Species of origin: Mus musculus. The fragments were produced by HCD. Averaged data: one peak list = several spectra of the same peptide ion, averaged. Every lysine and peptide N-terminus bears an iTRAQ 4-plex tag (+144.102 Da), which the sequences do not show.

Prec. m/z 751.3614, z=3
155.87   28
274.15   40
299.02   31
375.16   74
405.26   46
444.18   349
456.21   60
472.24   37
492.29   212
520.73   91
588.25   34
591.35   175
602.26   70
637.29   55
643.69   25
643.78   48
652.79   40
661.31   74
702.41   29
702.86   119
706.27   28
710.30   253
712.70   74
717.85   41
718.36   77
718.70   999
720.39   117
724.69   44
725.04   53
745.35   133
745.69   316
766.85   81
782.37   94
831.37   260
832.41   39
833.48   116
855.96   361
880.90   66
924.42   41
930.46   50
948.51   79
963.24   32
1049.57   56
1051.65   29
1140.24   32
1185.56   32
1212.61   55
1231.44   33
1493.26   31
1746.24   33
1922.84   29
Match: DDS[Phospho]PKEYTDLEVSNK (prob. 99%)
Monoisotopic mass: 2251.0623 Da
Intensity explained: 82%
Bond coverage: 11 of 14
Protein match: Reticulon-4 (Rtn4, Q99P72)
Residues: 855-869
Peak labels:
ion	m/z
parent-H3PO4 3+	718.70
y12 2+	855.96
b3-H3PO4	444.18
parent-NH3 3+	745.69
b11 2+	831.37
b9 2+	710.30
y3	492.29
y4	591.35
parent-H2O 3+	745.35
y5	720.39
y6	833.48
b11-H3PO4 2+	782.37
b6 2+	520.73
b10 2+	766.85
y7	948.51
b9-H3PO4 2+	661.31
b2	375.16
b7 2+	602.26
b12 2+	880.90
b5 2+	456.21
y8	1049.57
y9	1212.61
y13-H2O 2+	930.46
b8-H2O 2+	643.78
y2	405.26
b13 2+	924.42
b10-H3PO4 2+	717.85
b8 2+	652.79
y5-H2O	702.41